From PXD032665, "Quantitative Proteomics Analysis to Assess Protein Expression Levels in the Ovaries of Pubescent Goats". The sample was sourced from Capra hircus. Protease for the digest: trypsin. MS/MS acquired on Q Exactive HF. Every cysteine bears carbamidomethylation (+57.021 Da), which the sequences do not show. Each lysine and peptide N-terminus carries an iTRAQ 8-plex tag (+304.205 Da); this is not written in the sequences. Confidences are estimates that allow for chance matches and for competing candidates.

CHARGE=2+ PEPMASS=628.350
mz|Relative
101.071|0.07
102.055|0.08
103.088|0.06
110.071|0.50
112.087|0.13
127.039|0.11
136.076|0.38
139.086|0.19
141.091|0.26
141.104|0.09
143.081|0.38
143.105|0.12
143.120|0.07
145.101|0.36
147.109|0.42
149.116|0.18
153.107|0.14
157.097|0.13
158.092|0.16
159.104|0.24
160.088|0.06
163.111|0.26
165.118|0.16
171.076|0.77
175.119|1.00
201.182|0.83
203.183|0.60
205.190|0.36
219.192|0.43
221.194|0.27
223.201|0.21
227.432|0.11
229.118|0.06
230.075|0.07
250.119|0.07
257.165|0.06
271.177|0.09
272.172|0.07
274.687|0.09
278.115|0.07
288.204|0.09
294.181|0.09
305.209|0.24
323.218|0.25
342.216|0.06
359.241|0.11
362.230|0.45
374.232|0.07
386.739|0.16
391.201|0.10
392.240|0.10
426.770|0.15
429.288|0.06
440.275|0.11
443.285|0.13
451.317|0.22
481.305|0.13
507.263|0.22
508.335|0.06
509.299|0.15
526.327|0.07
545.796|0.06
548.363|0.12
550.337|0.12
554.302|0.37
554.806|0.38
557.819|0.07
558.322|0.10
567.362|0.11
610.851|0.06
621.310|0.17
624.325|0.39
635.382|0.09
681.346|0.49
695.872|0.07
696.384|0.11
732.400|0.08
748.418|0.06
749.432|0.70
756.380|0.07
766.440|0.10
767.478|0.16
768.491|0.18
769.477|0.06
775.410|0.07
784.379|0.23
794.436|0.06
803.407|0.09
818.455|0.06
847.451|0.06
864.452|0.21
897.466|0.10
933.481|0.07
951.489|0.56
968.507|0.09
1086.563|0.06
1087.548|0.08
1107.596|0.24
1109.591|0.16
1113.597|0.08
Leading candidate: SN[+0.9840]NYLALR, very high
Modifications: deamidation on N2 | Formula: C48[13C]7H90N15[15N]O17 | Bonds covered: 7 of 7 | Protein: Thrombospondin type 1 domain containing 4 (THSD4, A0A8C2R960) | Observed mass: 1254.685 Da
Fragment matches:
y1: 175.119
y2: 288.204
y3: 359.241
y5: 635.382
y6: 749.432
y7: 864.452
b1: 392.240
b2: 507.263
b3: 621.310
b4: 784.379
b5: 897.466
b6: 968.507
y1-NH3: 158.092
y2-NH3: 271.177
y3-NH3: 342.216
y6-NH3: 732.400
b6-NH3: 951.489
a4: 756.380
NYL internal: 391.201
immonium R-NH3: 112.087
immonium Y: 136.076